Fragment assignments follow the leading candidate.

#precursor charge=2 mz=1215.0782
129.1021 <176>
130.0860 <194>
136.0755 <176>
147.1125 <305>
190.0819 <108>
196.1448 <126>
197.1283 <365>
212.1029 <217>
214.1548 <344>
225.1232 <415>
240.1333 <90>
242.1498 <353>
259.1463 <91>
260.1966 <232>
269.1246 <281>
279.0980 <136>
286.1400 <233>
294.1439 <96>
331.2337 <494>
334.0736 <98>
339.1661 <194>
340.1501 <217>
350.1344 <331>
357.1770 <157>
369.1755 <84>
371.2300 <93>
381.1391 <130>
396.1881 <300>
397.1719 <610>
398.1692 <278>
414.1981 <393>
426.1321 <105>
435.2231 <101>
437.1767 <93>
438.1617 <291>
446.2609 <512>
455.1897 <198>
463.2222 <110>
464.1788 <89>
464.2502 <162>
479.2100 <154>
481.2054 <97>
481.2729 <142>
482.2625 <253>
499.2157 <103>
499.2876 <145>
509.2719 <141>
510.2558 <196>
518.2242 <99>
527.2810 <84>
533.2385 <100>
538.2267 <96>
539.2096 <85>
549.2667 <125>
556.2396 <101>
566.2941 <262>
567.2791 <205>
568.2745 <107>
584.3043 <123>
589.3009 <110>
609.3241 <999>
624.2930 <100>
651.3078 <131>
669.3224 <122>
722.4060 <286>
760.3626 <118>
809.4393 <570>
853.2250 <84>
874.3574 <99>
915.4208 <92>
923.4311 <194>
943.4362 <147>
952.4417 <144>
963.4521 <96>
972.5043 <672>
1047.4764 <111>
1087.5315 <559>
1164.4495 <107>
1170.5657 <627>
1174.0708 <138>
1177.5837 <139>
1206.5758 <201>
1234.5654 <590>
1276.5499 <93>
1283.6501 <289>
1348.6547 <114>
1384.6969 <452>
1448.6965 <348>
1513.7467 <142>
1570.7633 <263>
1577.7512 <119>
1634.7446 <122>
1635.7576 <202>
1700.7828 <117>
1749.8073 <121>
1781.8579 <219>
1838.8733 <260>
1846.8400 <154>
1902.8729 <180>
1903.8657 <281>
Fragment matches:
m/z 129.10: y1-H2O
m/z 130.09: y1-NH3
m/z 136.08: Y immonium
m/z 147.11: y1
m/z 212.10: internal PN
m/z 214.15: a2
m/z 225.12: b2-NH3
m/z 242.15: b2
m/z 260.20: y2
m/z 269.12: internal GPN
m/z 279.10: internal DY
m/z 286.14: internal LDG
m/z 331.23: y3
m/z 339.17: b3-H2O
m/z 340.15: b3-NH3
m/z 350.13: internal YDA
m/z 357.18: b3
m/z 396.19: b4-H2O
m/z 397.17: b4-NH3
m/z 398.17: internal PNGE
m/z 414.20: b4
m/z 426.13: internal M(ox)DY
m/z 446.26: y4
m/z 479.21: internal DYSI
m/z 499.22: internal PNGET
m/z 499.29: a5
m/z 509.27: b5-H2O
m/z 510.26: b5-NH3
m/z 527.28: b5
m/z 566.29: b6-H2O
m/z 567.28: b6-NH3
m/z 584.30: b6
m/z 609.32: y5
m/z 722.41: y6
m/z 809.44: y7
m/z 923.43: y16^2
m/z 943.44: y17-NH3^2
m/z 963.45: b10-H2O
m/z 972.50: y8
m/z 1087.53: y9
m/z 1170.57: y10-CH4SO
m/z 1177.58: b12-H2O
m/z 1206.58: p-NH3^2
m/z 1234.57: y10
m/z 1283.65: y11-CH4SO
m/z 1384.70: y12-CH4SO
m/z 1448.70: y12
m/z 1513.75: y13-CH4SO
m/z 1570.76: y14-CH4SO
m/z 1577.75: y13
m/z 1781.86: y16-CH4SO
m/z 1838.87: y17-CH4SO
m/z 1902.87: y17
m/z 1903.87: y17 13C
Top candidate: QLDGLGPNGETIM(ox)DYSIYDAIK
Probability: 99%
Other contenders: n/a
PTMs: oxidation on M13 | Precursor error: -2.0 ppm | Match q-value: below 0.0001 | Neutral mass: 2428.142 Da | Order taken from the database: Q1-L2, P7-G9, T11-I12

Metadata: The sample comes from Prevotella intermedia ATCC 25611 = DSM 20706. Recorded for this sample: strain: ATCC 25611. Proteins were subjected to digestion with trypsin. Spectra from Orbitrap Fusion Lumos.